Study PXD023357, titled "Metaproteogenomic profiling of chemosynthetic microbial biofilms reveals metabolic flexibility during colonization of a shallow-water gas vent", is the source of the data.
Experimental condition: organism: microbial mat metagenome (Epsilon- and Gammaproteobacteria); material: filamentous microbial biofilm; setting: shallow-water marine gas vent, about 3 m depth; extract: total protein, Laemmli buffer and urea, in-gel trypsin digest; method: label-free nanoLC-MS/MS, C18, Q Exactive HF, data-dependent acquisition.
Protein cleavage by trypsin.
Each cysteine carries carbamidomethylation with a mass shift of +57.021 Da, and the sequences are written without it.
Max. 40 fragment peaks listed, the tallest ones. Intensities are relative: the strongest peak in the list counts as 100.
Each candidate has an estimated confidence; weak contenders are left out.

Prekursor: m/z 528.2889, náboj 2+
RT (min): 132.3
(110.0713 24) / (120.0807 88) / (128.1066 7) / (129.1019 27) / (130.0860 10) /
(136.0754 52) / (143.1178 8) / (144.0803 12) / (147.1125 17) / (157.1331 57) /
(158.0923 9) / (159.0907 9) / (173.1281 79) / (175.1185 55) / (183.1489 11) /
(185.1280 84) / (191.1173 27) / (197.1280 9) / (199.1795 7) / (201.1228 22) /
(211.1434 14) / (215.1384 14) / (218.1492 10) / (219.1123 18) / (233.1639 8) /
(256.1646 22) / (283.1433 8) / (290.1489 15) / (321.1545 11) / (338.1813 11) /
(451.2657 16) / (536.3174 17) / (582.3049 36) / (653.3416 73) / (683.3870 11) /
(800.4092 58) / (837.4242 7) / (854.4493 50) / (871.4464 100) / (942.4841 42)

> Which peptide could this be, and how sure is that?
IAAFAMLYR
Conf.: secure, 99%
Other possibilities: none

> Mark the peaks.
120.0807	immonium F
136.0754	immonium Y
157.1331	a(2)
158.0923	y(1)-NH3
175.1185	y(1)
185.1280	b(2)
191.1173	AF-CO internal
219.1123	AF internal
256.1646	b(3)
283.1433	y(4)-NH3^2+
290.1489	AAF internal
321.1545	y(2)-NH3
338.1813	y(2)
451.2657	y(3)
582.3049	y(4)
653.3416	y(5)
800.4092	y(6)
871.4464	y(7)
942.4841	y(8)

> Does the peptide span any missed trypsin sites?
It has none.

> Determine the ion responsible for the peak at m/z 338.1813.
The ion at m/z 338.1813 is y(2), corresponding to the last 2 residues (YR), charge 1+.

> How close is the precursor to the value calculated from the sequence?
The mass error is -0.1 ppm, as the calculated m/z is 528.2890.